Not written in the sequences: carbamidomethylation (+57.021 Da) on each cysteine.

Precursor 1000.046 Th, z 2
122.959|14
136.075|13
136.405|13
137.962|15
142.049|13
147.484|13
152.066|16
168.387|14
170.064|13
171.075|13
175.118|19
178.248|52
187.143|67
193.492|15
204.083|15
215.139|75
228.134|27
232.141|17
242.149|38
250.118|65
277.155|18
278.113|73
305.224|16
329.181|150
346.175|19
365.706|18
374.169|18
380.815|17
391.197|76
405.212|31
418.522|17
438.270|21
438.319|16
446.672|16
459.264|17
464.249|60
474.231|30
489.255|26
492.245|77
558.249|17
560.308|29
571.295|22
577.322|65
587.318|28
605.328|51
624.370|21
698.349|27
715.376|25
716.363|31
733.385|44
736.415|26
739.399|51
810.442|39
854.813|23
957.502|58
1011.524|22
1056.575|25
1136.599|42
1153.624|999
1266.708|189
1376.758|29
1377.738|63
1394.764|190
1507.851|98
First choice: TLNYLQIPVFAHLAWGR
Certainty: almost certain
Calculated mass: 1998.0840 Da
Share of listed intensity explained: 83%
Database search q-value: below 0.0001
Observed mass: 1998.077 Da
Order not fixed by the main ion series: T1-L2, H12-L13, A14-W15
Peak labels: 136.075: imm. Y, 175.118: y1, 187.143: a2, 215.139: b2, 228.134: internal LN, 232.141: y2, 242.149: internal LQ, 250.118: internal NY-CO, 277.155: internal YL, 278.113: internal NY, 329.181: b3, 391.197: internal LNY, 405.212: internal YLQ, 438.270: internal QIPV, 464.249: a4, 474.231: b4-H2O, 489.255: y4, 492.245: b4, 577.322: y10^2+, 587.318: b5-H2O, 605.328: b5, 715.376: b6-H2O, 716.363: b6-NH3, 733.385: b6, 739.399: y6, 810.442: y7, 957.502: y8, 1056.575: y9, 1136.599: y10-NH3, 1153.624: y10, 1266.708: y11, 1377.738: y12-NH3, 1394.764: y12, 1507.851: y13

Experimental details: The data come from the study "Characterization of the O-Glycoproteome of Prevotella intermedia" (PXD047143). The sample was taken from Prevotella intermedia ATCC 25611 = DSM 20706. The sample: strain: ATCC 25611. Enzyme: trypsin. The mass spectrometer was Orbitrap Fusion Lumos.